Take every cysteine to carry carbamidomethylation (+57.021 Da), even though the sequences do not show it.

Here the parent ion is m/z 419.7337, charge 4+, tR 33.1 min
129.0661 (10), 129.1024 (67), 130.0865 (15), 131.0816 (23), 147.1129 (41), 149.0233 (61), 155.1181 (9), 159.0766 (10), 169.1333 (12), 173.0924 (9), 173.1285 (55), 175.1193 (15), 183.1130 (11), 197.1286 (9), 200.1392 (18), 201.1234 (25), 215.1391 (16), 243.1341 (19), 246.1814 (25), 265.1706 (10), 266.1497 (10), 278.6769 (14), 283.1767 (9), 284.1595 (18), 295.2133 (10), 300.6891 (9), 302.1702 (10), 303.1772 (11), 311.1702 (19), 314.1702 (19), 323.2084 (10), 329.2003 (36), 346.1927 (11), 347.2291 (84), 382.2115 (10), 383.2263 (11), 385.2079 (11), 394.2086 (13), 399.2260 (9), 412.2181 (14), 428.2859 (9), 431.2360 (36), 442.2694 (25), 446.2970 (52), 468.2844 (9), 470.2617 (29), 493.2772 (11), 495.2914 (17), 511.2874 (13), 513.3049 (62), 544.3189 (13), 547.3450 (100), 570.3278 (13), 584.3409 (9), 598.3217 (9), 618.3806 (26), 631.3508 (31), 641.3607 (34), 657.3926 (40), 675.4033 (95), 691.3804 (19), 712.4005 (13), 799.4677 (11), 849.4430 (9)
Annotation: [(175.1193, "y1 +R"), (303.1772, "y2 +Q"), (431.2360, "y3 +Q"), (544.3189, "y4 +L"), (631.3508, "y5 +S"), (598.3217, "y11²⁺"), (159.0766, "b2 +SA"), (849.4430, "b9"), (712.4005, "y6-H2O"), (131.0816, "a2")]
Proposed peptides:
  SAPPKPAEAPVSLQQR 90%
PTMs: none; Precursor error: +0.2 ppm; Share of listed intensity explained: 12%; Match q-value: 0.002; From protein: Histone-like protein Rv3852 (hns, I6YHB0); Residues: 54-69; Observed mass: 1674.906 Da; Stretches of unproven order: S1-A2, P3-K5, P6-A9, P10-V11
Probably mixed in: AKLEAAGATVTVK/3 at m/z 420.25, with y1 147.1129, b2 200.1392, y2 246.1814, y3 347.2291, b4 442.2694, y4 446.2970, b5 513.3049, y5 547.3450, b6 584.3409, y6 618.3806, b7 641.3607, y7 675.4033

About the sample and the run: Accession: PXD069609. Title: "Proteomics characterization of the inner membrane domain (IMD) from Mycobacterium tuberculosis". Sample origin: Mycobacterium tuberculosis TBR27. Experimental condition: material: inner membrane domain fraction; medium: Middlebrook 7H9 with OADC. enzyme=trypsin. Spectra from Q Exactive.